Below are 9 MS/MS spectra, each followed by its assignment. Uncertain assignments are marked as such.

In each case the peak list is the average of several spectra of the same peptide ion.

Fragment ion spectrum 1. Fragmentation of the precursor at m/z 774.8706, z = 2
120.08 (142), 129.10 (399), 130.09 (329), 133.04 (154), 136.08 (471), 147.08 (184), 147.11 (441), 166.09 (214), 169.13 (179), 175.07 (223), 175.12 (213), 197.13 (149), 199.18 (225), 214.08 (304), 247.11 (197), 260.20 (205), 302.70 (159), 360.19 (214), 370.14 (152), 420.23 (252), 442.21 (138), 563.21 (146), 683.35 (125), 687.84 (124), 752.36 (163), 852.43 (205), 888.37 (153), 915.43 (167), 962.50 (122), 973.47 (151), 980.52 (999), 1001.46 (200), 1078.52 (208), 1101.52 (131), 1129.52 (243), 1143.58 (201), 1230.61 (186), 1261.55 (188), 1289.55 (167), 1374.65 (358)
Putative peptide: SSGSSYPSLLQC(cam)LK + a sodium ion in place of a proton (+21.982 Da) (site open)
Assignment confidence: fairly high
What each peak is:
| m/z | ion |
|---|---|
| 442.21 | y3 |
| 683.35 | y5 |
| 980.52 | y8 |
| 1143.58 | y9 |
| 1230.61 | y10 |
| 1374.65 | y12 |
| 687.84 | y12^2 |
| 175.07 | b2 |
| 962.50 | y8-18 |
| 214.08 | b3-18 |
| 147.08 | a2 |
| 133.04 | imm C(cam) |
| 136.08 | imm Y |

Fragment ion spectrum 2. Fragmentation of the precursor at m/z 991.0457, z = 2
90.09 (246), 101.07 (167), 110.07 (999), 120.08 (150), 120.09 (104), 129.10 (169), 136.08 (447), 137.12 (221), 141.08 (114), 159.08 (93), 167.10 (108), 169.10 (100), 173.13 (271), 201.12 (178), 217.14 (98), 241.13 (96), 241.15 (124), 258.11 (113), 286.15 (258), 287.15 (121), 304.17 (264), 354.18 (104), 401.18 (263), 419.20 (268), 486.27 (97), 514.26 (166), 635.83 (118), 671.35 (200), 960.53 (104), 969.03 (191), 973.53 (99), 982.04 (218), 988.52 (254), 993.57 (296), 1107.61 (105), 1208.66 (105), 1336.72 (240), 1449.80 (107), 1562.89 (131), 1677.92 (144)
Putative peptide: HR(+10)DLLGATNPANALAGTLR(+10)
Assignment confidence: high
Elemental formula: C71[13C]12H141N21[15N]8O26 | Backbone bonds with an ion: 9 of 18
What each peak is:
| m/z | ion |
|---|---|
| 993.57 | y10 |
| 1107.61 | y11 |
| 1208.66 | y12 |
| 1336.72 | y14 |
| 1449.80 | y15 |
| 1562.89 | y16 |
| 1677.92 | y17 |
| 304.17 | b2 |
| 419.20 | b3 |
| 988.52 | b9 |
| 635.83 | b12^2 |
| 671.35 | b13^2 |
| 287.15 | b2-17 |
| 960.53 | a9 |
| 982.04 | precursor-18^2 |
| 159.08 | int GT |
| 169.10 | int PA |
| 354.18 | int PANA |
| 110.07 | imm H |

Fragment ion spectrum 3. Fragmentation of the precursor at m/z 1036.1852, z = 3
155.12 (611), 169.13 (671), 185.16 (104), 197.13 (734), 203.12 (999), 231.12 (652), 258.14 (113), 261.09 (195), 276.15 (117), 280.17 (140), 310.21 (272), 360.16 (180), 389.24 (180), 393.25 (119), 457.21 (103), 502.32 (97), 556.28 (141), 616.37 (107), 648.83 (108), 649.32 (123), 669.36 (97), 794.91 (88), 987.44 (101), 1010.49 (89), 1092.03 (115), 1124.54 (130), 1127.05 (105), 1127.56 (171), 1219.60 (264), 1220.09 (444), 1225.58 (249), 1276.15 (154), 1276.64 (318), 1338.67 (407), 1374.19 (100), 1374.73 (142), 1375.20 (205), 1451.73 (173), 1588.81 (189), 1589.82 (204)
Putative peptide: VMEPVIGQAMFESVHILTNAC(cam)YNLLEK
Assignment confidence: high
Elemental formula: C138H220N34O41S3 | Backbone bonds with an ion: 15 of 26
What each peak is:
| m/z | ion |
|---|---|
| 276.15 | y2 |
| 389.24 | y3 |
| 502.32 | y4 |
| 616.37 | y5 |
| 1010.49 | y8 |
| 1124.54 | y9 |
| 1225.58 | y10 |
| 1338.67 | y11 |
| 1588.81 | y13 |
| 794.91 | y13^2 |
| 1127.05 | y19^2 |
| 1219.60 | y21^2 |
| 1276.15 | y22^2 |
| 1374.19 | y24^2 |
| 231.12 | b2 |
| 360.16 | b3 |
| 457.21 | b4 |
| 556.28 | b5 |
| 669.36 | b6 |
| 258.14 | y2-18 |
| 203.12 | a2 |
| 169.13 | int PV-28 |
| 197.13 | int PV |
| 261.09 | int ME |
| 310.21 | int PVI |
| 1127.56 | y19^2 13C |
| 1220.09 | y21^2 13C |
| 1276.64 | y22^2 13C |
| 1589.82 | y13 13C |

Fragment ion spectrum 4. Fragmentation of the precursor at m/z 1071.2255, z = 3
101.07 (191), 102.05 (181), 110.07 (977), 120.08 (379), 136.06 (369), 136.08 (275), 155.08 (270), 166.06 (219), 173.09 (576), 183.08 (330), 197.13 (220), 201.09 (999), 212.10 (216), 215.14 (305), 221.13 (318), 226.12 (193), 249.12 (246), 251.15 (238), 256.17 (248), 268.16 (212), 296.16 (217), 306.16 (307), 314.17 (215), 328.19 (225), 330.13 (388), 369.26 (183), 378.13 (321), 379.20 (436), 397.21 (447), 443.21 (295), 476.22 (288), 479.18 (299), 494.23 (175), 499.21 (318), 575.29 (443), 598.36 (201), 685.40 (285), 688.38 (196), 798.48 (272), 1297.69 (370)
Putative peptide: EALTF(deam)DDVLLVPAHSTVLPNTADLSTQLTK(deam)
Assignment confidence: low
What each peak is:
| m/z | ion |
|---|---|
| 296.16 | y5^2 |
| 201.09 | b2 |
| 314.17 | b3 |
| 183.08 | b2-18 |
| 397.21 | b4-18 |
| 102.05 | a1 |
| 173.09 | a2 |
| 268.16 | int VPA |
| 306.16 | int PAH |
| 328.19 | int DVL |
| 330.13 | int DDV |
| 443.21 | int DDVL |
| 494.23 | int PAHST |
| 499.21 | int PNTAD |
| 101.07 | imm Q |
| 110.07 | imm H |
| 120.08 | imm F |

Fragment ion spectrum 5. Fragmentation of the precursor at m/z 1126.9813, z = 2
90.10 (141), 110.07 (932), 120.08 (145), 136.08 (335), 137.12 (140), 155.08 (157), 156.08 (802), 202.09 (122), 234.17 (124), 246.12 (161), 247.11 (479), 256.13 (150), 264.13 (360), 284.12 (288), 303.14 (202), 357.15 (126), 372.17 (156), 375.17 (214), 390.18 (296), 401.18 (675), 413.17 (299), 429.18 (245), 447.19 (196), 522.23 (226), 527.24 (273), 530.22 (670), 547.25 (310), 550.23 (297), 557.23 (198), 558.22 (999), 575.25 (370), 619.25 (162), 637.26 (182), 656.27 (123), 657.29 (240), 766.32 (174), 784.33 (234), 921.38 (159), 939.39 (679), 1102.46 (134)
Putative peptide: QYM(cam)AEVESGVYPGEEHSFH
Assignment confidence: medium
Lower-ranked matches: QYMAEVE(cam)SGVYPGEEHSFH [very low]; (cam)-QYMAEVESGVYPGEEHSFH [very low]
What each peak is (best match):
| m/z | ion |
|---|---|
| 156.08 | y1 |
| 303.14 | y2 |
| 390.18 | y3 |
| 527.24 | y4 |
| 656.27 | y5 |
| 939.39 | y8 |
| 1102.46 | y9 |
| 372.17 | y3-18 |
| 921.38 | y8-18 |
| 264.13 | a2 |
| 284.12 | int PGE |
| 413.17 | int PGEE |
| 447.19 | int YPGE |
| 550.23 | int PGEEH |
| 637.26 | int PGEEHS |
| 110.07 | imm H |
| 120.08 | imm F |
| 136.08 | imm Y |

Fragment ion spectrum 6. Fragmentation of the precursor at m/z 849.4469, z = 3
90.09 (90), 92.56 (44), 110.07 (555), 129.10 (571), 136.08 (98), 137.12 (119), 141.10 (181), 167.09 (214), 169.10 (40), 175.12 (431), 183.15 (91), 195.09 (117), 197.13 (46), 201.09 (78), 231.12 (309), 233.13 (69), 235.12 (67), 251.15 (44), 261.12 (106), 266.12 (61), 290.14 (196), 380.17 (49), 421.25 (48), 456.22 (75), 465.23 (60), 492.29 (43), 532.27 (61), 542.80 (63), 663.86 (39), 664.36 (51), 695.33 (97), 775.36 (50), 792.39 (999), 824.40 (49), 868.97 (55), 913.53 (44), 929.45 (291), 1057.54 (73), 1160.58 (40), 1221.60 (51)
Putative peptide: KVIGHLAH(cam)GNLEYKHPYLEDR
Assignment confidence: low
Lower-ranked matches: KVIGH(cam)LAHGNLEYKHPYLEDR [low]
What each peak is (best match):
| m/z | ion |
|---|---|
| 175.12 | y1 |
| 290.14 | y2 |
| 532.27 | y4 |
| 695.33 | y5 |
| 792.39 | y6 |
| 929.45 | y7 |
| 465.23 | y7^2 |
| 1057.54 | y8 |
| 913.53 | b8 |
| 542.80 | b10^2 |
| 663.86 | b12^2 |
| 775.36 | y6-17 |
| 456.22 | y7-18^2 |
| 868.97 | b15-18^2 |
| 167.09 | int GH-28 |
| 195.09 | int GH |
| 233.13 | int PY-28 |
| 235.12 | int HP |
| 251.15 | int HL |
| 261.12 | int PY |
| 266.12 | int AH(cam) |
| 421.25 | int IGHL |
| 110.07 | imm H |
| 136.08 | imm Y |
| 664.36 | b12^2 13C |

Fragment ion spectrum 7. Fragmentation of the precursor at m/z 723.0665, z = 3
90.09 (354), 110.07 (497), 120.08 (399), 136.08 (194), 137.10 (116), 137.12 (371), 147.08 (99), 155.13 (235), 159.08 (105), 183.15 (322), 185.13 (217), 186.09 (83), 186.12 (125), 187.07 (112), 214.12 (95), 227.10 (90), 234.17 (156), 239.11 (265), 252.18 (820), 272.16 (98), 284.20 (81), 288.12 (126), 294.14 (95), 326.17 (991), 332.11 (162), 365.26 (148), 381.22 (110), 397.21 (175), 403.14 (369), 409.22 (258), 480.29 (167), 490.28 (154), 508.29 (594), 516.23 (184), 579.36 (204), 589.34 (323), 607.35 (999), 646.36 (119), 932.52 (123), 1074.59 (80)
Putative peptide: HTGLVVPLDAANVDTDAIIPK(+8)
Assignment confidence: high
Elemental formula: C90[13C]6H159N23[15N]2O31 | Backbone bonds with an ion: 10 of 20
What each peak is:
| m/z | ion |
|---|---|
| 155.13 | y1 |
| 252.18 | y2 |
| 365.26 | y3 |
| 490.28 | y9^2 |
| 239.11 | b2 |
| 409.22 | b4 |
| 508.29 | b5 |
| 607.35 | b6 |
| 932.52 | b9 |
| 1074.59 | b11 |
| 137.12 | y1-18 |
| 234.17 | y2-18 |
| 589.34 | b6-18 |
| 381.22 | a4 |
| 480.29 | a5 |
| 579.36 | a6 |
| 159.08 | int TG |
| 185.13 | int AI |
| 186.09 | int AN |
| 186.12 | int NV-28 |
| 187.07 | int DA |
| 214.12 | int NV |
| 272.16 | int TGL |
| 288.12 | int TDA |
| 326.17 | int PLD |
| 332.11 | int DTD |
| 397.21 | int PLDA |
| 403.14 | int DTDA |
| 110.07 | imm H |

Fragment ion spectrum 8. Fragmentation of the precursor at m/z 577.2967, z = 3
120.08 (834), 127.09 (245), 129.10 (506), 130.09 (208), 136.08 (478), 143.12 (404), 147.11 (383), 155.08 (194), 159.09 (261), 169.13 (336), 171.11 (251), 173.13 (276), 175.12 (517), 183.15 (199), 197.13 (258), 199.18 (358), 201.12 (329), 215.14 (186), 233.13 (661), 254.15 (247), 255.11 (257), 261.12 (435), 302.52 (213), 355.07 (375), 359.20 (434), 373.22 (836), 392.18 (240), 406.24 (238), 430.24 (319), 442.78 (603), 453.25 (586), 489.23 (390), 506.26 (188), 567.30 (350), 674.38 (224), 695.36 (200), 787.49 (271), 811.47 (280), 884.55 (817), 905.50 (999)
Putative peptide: AVGVEWLEGDSTIPTR
Assignment confidence: fairly high
Elemental formula: C76H120N20O26 | Backbone bonds with an ion: 4 of 15
What each peak is:
| m/z | ion |
|---|---|
| 175.12 | y1 |
| 373.22 | y3 |
| 674.38 | y6 |
| 171.11 | b2 |
| 143.12 | a2 |
| 159.09 | imm W |

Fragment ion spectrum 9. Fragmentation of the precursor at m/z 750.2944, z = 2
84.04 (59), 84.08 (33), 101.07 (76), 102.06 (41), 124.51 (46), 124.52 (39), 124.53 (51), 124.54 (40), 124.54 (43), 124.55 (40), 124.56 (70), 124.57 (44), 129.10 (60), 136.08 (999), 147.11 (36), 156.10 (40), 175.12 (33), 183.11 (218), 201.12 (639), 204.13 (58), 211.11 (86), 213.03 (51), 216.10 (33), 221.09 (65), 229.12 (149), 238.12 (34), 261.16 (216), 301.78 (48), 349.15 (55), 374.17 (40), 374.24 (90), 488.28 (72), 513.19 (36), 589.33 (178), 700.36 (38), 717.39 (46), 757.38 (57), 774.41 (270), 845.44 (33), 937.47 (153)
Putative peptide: S(ph)S(ph)EVYGQTNIGGK
Assignment confidence: high
Elemental formula: C56H92N16O28P2 | Backbone bonds with an ion: 9 of 12
What each peak is:
| m/z | ion |
|---|---|
| 147.11 | y1 |
| 204.13 | y2 |
| 261.16 | y3 |
| 374.24 | y4 |
| 488.28 | y5 |
| 589.33 | y6 |
| 717.39 | y7 |
| 774.41 | y8 |
| 937.47 | y9 |
| 129.10 | y1-18 |
| 700.36 | y7-17 |
| 757.38 | y8-17 |
| 201.12 | int EV-28 |
| 211.11 | int EV-18 |
| 216.10 | int TN |
| 221.09 | int YG |
| 229.12 | int EV |
| 349.15 | int YGQ |
| 84.04 | imm E-18 |
| 84.08 | imm K-17 |
| 101.07 | imm Q |
| 102.06 | imm E |
| 136.08 | imm Y |

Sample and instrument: Sample species: Escherichia coli. Fragmentation by HCD.